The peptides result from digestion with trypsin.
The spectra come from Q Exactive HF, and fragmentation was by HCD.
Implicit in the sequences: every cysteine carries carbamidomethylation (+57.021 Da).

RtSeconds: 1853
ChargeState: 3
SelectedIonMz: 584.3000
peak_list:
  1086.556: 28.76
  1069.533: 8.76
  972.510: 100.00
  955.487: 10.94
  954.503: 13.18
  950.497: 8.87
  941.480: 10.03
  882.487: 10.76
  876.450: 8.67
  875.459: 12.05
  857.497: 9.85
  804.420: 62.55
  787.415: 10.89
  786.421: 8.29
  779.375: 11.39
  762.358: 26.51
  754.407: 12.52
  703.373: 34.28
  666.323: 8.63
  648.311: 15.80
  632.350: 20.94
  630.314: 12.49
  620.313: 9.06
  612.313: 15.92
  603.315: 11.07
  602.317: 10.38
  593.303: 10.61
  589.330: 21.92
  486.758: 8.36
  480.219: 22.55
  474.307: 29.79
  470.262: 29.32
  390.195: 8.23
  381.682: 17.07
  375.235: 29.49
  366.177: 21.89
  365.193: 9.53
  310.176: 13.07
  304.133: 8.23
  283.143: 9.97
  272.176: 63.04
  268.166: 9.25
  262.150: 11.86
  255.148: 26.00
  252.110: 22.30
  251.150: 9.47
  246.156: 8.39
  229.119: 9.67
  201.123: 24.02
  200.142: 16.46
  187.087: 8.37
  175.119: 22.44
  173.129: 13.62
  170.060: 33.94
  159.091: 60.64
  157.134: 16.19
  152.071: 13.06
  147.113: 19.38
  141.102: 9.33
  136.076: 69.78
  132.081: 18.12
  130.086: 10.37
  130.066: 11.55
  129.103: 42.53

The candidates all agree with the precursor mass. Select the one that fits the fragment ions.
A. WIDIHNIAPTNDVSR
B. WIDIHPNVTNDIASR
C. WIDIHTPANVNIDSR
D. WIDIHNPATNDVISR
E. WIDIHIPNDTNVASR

WIDIHNPATNDVISR, option D. Compare the matched b and y ions: 8 for A, 6 for B, 5 for C, 14 for D and 4 for E.

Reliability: 0.99
Annotated peaks:
972.510 → y9
272.176 → a2
804.420 → y7
159.091 → immonium W
703.373 → y6
474.307 → y4
375.235 → y3
1086.556 → y10
762.358 → b6-17
201.123 → IS internal
480.219 → DIHN internal
175.119 → y1
252.110 → HN internal
589.330 → y5
366.177 → DIH internal
381.682 → b6-17^2
612.313 → y11^2
173.129 → IS-28 internal
954.503 → y9-18
875.459 → y8
262.150 → y2
779.375 → b6
955.487 → y9-17
229.119 → ID internal
365.193 → IHN internal
251.150 → IH internal
1069.533 → y10-17
486.758 → y9^2
390.195 → b6^2